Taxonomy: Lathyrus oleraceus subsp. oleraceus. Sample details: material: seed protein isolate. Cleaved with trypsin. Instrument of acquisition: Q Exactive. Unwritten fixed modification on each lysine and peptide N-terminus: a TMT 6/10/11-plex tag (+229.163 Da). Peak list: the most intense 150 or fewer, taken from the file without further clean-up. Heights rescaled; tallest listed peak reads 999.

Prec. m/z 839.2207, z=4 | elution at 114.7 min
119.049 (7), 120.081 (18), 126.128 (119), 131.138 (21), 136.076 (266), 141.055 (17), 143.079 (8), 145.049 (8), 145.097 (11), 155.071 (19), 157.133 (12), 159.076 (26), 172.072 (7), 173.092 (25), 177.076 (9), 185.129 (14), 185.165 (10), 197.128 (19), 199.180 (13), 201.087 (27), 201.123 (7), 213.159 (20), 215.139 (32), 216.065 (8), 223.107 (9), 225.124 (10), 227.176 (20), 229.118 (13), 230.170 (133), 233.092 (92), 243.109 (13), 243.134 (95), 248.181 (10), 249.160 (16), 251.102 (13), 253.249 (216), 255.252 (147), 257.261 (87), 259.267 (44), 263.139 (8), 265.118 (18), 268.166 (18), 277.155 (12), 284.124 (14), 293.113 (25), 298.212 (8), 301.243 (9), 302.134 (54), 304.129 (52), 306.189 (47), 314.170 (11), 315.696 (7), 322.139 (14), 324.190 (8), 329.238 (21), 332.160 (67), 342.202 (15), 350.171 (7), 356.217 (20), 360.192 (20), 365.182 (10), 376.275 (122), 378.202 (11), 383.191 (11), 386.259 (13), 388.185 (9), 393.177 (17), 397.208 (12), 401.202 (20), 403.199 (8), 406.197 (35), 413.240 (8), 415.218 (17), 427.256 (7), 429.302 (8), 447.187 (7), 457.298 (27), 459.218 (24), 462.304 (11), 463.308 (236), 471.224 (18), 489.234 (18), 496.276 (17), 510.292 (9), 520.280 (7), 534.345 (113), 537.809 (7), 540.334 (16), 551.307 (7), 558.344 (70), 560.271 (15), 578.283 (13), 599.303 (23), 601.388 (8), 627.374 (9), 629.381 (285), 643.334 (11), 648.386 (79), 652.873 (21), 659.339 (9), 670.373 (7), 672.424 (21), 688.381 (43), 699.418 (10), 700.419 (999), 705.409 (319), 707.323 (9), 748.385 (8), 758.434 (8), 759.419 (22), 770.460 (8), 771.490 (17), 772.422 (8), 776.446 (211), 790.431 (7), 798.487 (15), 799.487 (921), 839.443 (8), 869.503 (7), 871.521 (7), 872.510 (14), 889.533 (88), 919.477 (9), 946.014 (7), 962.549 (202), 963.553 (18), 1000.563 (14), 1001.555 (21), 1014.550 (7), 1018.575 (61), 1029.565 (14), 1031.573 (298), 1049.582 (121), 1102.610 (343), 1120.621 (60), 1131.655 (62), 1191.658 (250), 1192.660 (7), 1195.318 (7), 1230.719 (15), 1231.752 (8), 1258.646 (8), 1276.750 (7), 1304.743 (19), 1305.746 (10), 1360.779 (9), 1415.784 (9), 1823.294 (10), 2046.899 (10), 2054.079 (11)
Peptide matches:
  VGATAAVYSAAILEYLTAEVLELAGNASK | firm
Calculated mass: 3352.8536 Da
Neutral mass: 3352.854 Da
Order not shown by the fragments: L13-E19
Peak assignments:
tag reporter: 126.128
tag reporter: 131.138
imm. Y: 136.076
internal-AT-28: 145.097
internal-AI-28: 157.133
internal-SA: 159.076
internal-GN: 172.072
internal-AT: 173.092
internal-AI: 185.129
internal-VL-28: 185.165
internal-LT-18: 197.128
internal-IL-28: 199.180
internal-AE: 201.087
internal-EV-28: 201.123
internal-VL: 213.159
internal-LT: 215.139
internal-YS-28: 223.107
internal-LE-18: 225.124
internal-IL: 227.176
internal-EV: 229.118
cleaved tag: 230.170
internal-YS-18: 233.092
internal-AGN: 243.109
internal-LE: 243.134
internal-YL-28: 249.160
internal-YS: 251.102
internal-VY: 263.139
internal-EY-28: 265.118
internal-YL: 277.155
internal-TAE-18: 284.124
internal-EY: 293.113
internal-AIL: 298.212
a1: 301.243
internal-TAE: 302.134
internal-YSA-18: 304.129
internal-ELA: 314.170
y4-18(2+): 315.696
internal-YSA: 322.139
internal-EVL-18: 324.190
b1: 329.238
internal-VYS-18: 332.160
internal-EVL: 342.202
internal-VYS: 350.171
internal-ILE: 356.217
internal-YLT-18: 360.192
y1: 376.275
internal-YLT: 378.202
b2: 386.259
internal-LEY-18: 388.185
internal-YSAA: 393.177
internal-TAEV: 401.202
internal-LEY: 406.197
internal-AEVL: 413.240
internal-LTAE: 415.218
internal-AILE: 427.256
a3: 429.302
b3: 457.298
y2: 463.308
y3: 534.345
b4-18: 540.334
b4: 558.344
a5: 601.388
b5: 629.381
y4: 648.386
a6: 672.424
y5-17: 688.381
b6: 700.419
y5: 705.409
y6-18: 758.434
y6-17: 759.419
a7: 771.490
y6: 776.446
b7: 799.487
y7-18: 871.521
y7-17: 872.510
y7: 889.533
b8: 962.549
b8 M+1: 963.553
y8-18: 1000.563
y8-17: 1001.555
y8: 1018.575
b9-18: 1031.573
b9: 1049.582
b10-18: 1102.610
b10: 1120.621
y9: 1131.655
b11: 1191.658
b11 M+1: 1192.660
y10: 1230.719
a12: 1276.750
b12: 1304.743
b12 M+1: 1305.746